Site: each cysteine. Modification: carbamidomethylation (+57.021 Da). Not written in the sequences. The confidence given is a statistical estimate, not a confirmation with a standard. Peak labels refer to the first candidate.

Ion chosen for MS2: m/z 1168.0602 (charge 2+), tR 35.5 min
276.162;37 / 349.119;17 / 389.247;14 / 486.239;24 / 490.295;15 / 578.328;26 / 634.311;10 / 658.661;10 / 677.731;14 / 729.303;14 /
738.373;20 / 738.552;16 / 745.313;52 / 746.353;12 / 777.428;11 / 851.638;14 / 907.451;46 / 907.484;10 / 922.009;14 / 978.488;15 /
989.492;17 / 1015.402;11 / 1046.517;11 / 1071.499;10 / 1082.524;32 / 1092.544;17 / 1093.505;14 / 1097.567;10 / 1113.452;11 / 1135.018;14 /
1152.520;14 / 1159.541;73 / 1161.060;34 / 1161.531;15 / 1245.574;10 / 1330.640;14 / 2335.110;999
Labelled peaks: 2335.110 is precursor+, 1159.541 is precursor-NH3++, 745.313 is b7+, 907.451 is y8+, 276.162 is y2+, 486.239 is b5+, 989.492 is y18++, 1092.544 is y10+, 490.295 is y4+, 978.488 is y9+, 389.247 is y3+, 1113.452 is b11-NH3+, 1046.517 is y19++
Top candidate: TAANQCVNGDVLNAGICSTITR (fairly confident)
Modifications: only the fixed ones; Calculated mass: 2334.1056 Da; Precursor mass error: +0.1 ppm; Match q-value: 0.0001; Protein match: TonB-dependent outer membrane receptor ChvT (chvT, A0A0H3CCA6); Neutral mass: 2334.106 Da; Residues the ladder does not order: T1-A3, C6-V7, N8-L12, G15-S18, T21-R22

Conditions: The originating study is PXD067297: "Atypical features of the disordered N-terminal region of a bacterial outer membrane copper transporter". Species of origin: Caulobacter vibrioides NA1000. Proteins were cut into peptides with trypsin. Acquisition instrument: timsTOF Pro.